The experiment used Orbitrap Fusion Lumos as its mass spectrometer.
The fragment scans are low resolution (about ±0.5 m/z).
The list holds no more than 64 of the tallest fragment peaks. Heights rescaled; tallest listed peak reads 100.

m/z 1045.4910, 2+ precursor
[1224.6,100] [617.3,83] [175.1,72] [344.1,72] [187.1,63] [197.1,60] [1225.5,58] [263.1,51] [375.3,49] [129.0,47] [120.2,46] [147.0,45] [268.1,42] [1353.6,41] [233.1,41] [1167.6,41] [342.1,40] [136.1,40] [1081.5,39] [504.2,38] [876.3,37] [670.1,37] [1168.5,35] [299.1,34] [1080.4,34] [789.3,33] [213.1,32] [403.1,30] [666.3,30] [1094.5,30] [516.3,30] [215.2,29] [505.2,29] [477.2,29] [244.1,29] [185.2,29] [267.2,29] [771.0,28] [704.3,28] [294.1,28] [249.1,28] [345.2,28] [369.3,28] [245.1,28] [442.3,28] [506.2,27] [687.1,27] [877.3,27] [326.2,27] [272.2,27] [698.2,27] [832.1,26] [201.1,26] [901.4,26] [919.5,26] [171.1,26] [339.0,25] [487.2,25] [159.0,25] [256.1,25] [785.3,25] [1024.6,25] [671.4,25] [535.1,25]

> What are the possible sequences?
  LTFIDM(+15.99)EGSGFSGDIESLR, probability 99%

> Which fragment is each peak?
y12 at 1224.6, y5 at 617.3, y1 at 175.1, b3-18 at 344.1, a2 at 187.1, b2-18 at 197.1, y12 iso1 at 1225.5, y3 at 375.3, F immonium at 120.2, y13 at 1353.6, y11 at 1167.6, y4 at 504.2, y8 at 876.3, y11 iso1 at 1168.5, y10 at 1080.4, y7 at 789.3, b2 at 215.2, y8 iso1 at 877.3, y4-17 at 487.2

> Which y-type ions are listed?
y1, y3, y4, y5, y7, y8, y10, y11, y12 and y13.